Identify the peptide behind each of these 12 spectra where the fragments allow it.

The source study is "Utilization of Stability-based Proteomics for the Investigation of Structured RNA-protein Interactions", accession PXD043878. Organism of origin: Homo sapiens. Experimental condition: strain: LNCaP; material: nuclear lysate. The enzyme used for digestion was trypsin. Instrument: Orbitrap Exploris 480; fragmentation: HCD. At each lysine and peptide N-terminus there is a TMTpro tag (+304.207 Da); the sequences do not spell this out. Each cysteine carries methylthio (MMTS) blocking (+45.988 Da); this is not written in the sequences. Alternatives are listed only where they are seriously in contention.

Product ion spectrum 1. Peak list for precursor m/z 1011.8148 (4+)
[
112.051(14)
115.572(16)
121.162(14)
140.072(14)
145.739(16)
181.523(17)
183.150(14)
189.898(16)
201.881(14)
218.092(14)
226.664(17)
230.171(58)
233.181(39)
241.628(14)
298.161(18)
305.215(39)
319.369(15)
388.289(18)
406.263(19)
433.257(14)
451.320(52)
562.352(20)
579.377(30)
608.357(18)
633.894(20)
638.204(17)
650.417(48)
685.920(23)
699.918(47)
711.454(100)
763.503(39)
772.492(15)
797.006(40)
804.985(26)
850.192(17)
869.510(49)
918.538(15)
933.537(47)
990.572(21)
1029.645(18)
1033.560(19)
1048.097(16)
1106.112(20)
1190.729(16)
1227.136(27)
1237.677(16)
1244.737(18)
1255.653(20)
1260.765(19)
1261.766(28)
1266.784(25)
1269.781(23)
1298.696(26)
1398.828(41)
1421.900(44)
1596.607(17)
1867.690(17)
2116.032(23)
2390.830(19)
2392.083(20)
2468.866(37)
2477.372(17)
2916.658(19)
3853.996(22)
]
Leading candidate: TTTPRPVIVEPLEQLDDEDGLPEKLAQK (confidence 99%)
PTMs: only the fixed ones | Matched intensity: 46% | Residues whose order the peaks leave open: P4-V9, P11-L12, E18-D19, P22-K24
Fragment annotation: 305.22 is cleaved tag; 406.26 is b1; 451.32 is y1; 562.35 is y2-NH3; 579.38 is y2; 608.36 is b3; 650.42 is y3; 699.92 is b10++; 711.45 is y7++; 763.50 is y4; 772.49 is internal LPEK; 804.99 is b12++; 869.51 is b13++; 918.54 is y11++; 933.54 is b14++; 1033.56 is y13++; 1227.14 is b19++; 1255.65 is b20++; 1269.78 is b9; 1398.83 is b10; 1421.90 is y7

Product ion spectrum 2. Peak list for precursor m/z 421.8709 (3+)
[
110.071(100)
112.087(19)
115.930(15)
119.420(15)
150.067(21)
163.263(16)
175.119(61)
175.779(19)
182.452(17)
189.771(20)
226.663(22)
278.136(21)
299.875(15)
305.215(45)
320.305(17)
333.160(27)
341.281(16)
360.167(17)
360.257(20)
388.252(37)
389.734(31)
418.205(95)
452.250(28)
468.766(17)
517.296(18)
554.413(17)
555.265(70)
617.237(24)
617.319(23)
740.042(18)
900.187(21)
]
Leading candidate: M(+15.99)EQHNER (confidence 95%)
PTMs: oxidation on M1 | Matched intensity: 54% | Residues whose order the peaks leave open: E2-Q3, N5-E6
Fragment annotation: 110.07 is Imm-H; 112.09 is Imm-R-NH3; 175.12 is y1; 278.14 is y4++; 305.22 is cleaved tag; 333.16 is y5-H2O++; 418.21 is y3; 452.25 is b1; 517.30 is b2-CH4SO; 555.27 is y4

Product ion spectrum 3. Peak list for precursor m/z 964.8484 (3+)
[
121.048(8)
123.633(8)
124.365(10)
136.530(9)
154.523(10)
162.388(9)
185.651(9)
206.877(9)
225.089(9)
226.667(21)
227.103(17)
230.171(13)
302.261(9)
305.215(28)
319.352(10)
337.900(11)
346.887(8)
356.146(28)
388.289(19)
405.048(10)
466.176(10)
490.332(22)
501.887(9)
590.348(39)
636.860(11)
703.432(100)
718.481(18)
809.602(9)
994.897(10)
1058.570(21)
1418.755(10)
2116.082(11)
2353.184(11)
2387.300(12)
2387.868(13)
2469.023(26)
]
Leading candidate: GEVLPEEITEESLEESVGKPL (confidence 60%)
Fragment annotation: 305.22 is cleaved tag; 356.15 is internal PEE; 590.35 is b3; 703.43 is b4; 718.48 is y4; 1058.57 is b7

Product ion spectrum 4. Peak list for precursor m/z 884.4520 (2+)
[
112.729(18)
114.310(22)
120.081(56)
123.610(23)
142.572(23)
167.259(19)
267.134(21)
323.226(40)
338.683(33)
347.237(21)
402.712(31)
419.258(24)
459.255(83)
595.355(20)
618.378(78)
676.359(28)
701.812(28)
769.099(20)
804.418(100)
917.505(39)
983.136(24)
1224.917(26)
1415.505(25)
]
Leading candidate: NQEQLAAELAEFT (confidence 90%)
PTMs: only the fixed ones | Matched intensity: 33% | Residues whose order the peaks leave open: Q2-E3, A6-E11, F12-T13
Fragment annotation: 120.08 is Imm-F; 267.13 is y2; 419.26 is b1; 676.36 is b3; 804.42 is b4; 917.51 is b5

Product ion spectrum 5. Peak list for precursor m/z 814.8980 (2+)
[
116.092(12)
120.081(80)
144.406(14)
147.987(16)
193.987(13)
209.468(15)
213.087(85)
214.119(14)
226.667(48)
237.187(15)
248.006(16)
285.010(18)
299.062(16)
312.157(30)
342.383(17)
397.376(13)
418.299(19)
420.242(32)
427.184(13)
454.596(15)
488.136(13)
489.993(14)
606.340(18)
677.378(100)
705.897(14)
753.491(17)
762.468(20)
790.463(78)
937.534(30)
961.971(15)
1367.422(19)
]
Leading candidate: DVSALFPDVVNC (confidence 65%)
Fragment annotation: 120.08 is Imm-F; 213.09 is internal PD; 214.12 is internal VN; 312.16 is internal PDV; 420.24 is b1; 606.34 is b3; 677.38 is b4; 762.47 is a5; 790.46 is b5; 937.53 is b6

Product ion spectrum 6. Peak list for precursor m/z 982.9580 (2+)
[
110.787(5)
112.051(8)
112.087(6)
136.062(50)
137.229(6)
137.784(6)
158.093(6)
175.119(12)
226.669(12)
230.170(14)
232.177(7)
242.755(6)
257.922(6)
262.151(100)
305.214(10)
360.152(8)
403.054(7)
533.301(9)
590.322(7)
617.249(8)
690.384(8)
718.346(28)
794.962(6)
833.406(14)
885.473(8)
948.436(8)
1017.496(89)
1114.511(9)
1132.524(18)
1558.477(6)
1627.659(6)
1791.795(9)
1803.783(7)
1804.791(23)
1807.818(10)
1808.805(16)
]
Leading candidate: M(+15.99)DRYMDAWNTVSR (confidence 20%); or MDRYM(+15.99)DAWNTVSR (confidence 10%)
The site of the modification is ambiguous.
Fragment annotation under the best match: 112.09 is Imm-R-NH3; 158.09 is y1-NH3; 175.12 is y1; 262.15 is y2; 305.21 is cleaved tag; 948.44 is y8; 1017.50 is b5; 1114.51 is b6-H2O; 1132.52 is b6

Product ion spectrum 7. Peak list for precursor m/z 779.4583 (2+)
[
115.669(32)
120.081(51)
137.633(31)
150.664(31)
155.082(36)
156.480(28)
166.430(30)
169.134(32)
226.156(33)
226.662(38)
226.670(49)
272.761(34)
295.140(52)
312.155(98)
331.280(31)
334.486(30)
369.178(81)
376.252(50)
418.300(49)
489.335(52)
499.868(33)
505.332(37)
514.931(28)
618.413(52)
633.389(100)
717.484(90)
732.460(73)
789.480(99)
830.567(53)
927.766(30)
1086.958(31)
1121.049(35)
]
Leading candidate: ALGSVGPVDLLVN (confidence 65%)
Fragment annotation: 312.16 is internal PVD; 369.18 is internal GPVD; 376.25 is b1; 489.34 is b2; 633.39 is b4; 732.46 is b5; 789.48 is b6

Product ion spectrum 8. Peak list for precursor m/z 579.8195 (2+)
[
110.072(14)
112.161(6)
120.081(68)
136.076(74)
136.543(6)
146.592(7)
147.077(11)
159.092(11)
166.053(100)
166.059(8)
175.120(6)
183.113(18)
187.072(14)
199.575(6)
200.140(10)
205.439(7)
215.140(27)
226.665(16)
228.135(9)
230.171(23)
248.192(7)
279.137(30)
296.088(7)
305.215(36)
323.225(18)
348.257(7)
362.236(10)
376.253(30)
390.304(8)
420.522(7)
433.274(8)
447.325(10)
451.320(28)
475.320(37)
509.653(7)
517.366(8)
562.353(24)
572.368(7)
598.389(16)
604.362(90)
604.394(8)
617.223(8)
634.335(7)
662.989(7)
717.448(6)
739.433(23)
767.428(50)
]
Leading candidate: AVEYLLM(+15.99) (confidence 99%)
PTMs: oxidation on M7 | Matched intensity: 55% | Residues whose order the peaks leave open: none
Fragment annotation: 136.08 is Imm-Y; 166.05 is y1; 215.14 is y2-CH4SO; 279.14 is y2; 305.22 is cleaved tag; 348.26 is a1; 376.25 is b1; 447.33 is a2; 475.32 is b2; 604.36 is b3; 739.43 is a4; 767.43 is b4

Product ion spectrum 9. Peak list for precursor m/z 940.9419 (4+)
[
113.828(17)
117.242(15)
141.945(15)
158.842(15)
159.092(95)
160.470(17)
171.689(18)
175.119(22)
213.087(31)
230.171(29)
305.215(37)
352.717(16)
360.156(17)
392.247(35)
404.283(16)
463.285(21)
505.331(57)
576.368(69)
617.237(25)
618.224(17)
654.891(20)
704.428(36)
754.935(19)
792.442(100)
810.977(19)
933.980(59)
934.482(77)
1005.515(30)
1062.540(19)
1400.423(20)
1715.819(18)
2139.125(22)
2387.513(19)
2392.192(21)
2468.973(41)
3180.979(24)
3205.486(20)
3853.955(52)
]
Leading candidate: SIAQDDAGADDWETDPDFVNDVSEKEQR (confidence 90%)
PTMs: only the fixed ones | Matched intensity: 49% | Residues whose order the peaks leave open: A9-D15, P16-Q27
Fragment annotation: 159.09 is Imm-W; 175.12 is y1; 213.09 is internal DP; 305.22 is cleaved tag; 360.16 is internal PDF; 392.25 is b1; 505.33 is b2; 576.37 is b3; 704.43 is b4; 933.98 is y13++; 934.48 is b6; 1005.52 is b7; 1062.54 is b8

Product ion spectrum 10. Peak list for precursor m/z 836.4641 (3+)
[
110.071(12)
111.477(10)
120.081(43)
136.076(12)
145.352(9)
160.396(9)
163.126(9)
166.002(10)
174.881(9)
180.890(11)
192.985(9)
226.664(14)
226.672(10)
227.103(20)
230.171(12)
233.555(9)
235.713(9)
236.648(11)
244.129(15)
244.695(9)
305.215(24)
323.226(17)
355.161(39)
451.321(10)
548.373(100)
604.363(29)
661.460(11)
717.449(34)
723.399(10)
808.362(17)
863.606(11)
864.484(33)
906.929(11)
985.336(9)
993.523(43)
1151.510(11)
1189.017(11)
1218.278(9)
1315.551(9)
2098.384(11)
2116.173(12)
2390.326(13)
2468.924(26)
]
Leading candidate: ALDLM(+15.99)EPEQAVDLTLPK (confidence 90%)
PTMs: oxidation on M5 | Matched intensity: 43% | Residues whose order the peaks leave open: A1-D3, P7-T14
Fragment annotation: 305.22 is cleaved tag; 355.16 is internal PEQ; 451.32 is y1; 548.37 is y2; 604.36 is b3; 661.46 is y3; 717.45 is b4; 864.48 is b5; 993.52 is b6

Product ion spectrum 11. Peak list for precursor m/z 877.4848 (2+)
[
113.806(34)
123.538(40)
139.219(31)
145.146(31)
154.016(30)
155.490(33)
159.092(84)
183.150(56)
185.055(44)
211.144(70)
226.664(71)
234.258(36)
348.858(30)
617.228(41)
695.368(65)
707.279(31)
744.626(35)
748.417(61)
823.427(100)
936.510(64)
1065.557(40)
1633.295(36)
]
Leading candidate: FNEQIEPIYALL (confidence 80%)
Fragment annotation: 695.37 is b3; 823.43 is b4; 936.51 is b5; 1065.56 is b6

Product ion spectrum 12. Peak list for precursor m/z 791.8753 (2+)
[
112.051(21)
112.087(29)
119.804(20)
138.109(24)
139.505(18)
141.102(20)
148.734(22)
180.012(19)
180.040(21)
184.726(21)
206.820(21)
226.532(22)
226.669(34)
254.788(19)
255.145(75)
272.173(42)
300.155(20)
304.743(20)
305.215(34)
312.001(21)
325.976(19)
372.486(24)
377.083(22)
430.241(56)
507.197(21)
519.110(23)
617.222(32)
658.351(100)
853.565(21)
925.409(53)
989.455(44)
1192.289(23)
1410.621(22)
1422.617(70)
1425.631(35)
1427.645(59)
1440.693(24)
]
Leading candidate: SSDESDVEASPR (confidence 75%)
Fragment annotation: 112.09 is Imm-R-NH3; 255.15 is y2-NH3; 272.17 is y2; 300.16 is internal VEA; 305.22 is cleaved tag; 430.24 is y4; 658.35 is y6; 925.41 is b6; 989.46 is y9